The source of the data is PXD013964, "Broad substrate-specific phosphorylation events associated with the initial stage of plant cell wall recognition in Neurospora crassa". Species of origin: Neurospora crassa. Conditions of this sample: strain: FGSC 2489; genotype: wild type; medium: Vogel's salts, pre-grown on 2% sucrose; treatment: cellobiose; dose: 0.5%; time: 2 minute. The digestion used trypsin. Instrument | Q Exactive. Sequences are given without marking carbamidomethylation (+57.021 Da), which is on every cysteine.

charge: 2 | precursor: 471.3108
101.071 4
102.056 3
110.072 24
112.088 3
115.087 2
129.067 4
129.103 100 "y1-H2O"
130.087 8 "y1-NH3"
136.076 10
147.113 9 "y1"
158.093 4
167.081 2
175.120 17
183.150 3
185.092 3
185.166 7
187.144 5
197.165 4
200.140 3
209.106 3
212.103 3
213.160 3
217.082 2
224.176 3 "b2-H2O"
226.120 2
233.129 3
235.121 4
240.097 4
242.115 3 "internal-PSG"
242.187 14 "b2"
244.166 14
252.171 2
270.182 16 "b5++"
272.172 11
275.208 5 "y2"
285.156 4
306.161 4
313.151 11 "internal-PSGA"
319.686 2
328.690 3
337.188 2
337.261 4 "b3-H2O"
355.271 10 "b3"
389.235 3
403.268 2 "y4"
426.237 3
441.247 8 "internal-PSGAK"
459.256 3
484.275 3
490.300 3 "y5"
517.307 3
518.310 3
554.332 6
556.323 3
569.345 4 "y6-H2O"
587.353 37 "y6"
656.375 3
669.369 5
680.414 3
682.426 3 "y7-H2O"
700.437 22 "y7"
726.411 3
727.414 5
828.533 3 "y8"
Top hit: IKLPSGAKK (prob. 99%)
Modifications: none
Error: +0.1 ppm
Cleavages seen: 7 of 8
Protein match: 60S ribosomal protein L2 (NCU00413, Q7RVQ9)
Position in protein: 148-156
Residues whose order the peaks leave open: G6-A7